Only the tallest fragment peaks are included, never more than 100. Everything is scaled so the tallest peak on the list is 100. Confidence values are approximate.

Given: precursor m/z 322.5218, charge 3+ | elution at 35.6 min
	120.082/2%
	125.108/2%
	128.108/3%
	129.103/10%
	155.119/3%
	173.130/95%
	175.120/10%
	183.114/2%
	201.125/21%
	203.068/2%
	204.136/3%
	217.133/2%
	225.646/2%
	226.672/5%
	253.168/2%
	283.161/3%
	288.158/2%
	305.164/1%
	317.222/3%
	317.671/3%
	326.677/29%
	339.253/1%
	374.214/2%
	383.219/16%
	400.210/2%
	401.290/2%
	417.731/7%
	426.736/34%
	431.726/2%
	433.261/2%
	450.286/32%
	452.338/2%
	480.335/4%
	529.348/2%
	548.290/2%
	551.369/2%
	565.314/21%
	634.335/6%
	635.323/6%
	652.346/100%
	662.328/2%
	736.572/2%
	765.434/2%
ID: LSLSDKFR
Posterior probability: 99%
Chemical formula: C43H72N12O13
Explained intensity: 89%
Source protein: Sterile alpha motif domain-containing protein 15 (SAMD15, Q9P1V8)
Precursor neutral mass: 964.544 Da
Assignments:
* 120.082 = Imm-F
* 173.130 = a2
* 175.120 = y1
* 183.114 = b2-H2O
* 201.125 = b2
* 203.068 = internal SD
* 217.133 = y3-NH3++
* 225.646 = y3++
* 283.161 = y4++
* 288.158 = internal SLS
* 305.164 = y2-NH3
* 317.671 = y5-H2O++
* 326.677 = y5++
* 374.214 = y6-H2O++
* 383.219 = y6++
* 417.731 = y7-H2O++
* 426.736 = y7++
* 433.261 = y3-NH3
* 450.286 = y3
* 548.290 = y4-NH3
* 565.314 = y4
* 634.335 = y5-H2O
* 635.323 = y5-NH3
* 652.346 = y5
* 765.434 = y6

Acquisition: The sample was sourced from Homo sapiens. The proteins underwent trypsin digestion. Ions fragmented via HCD.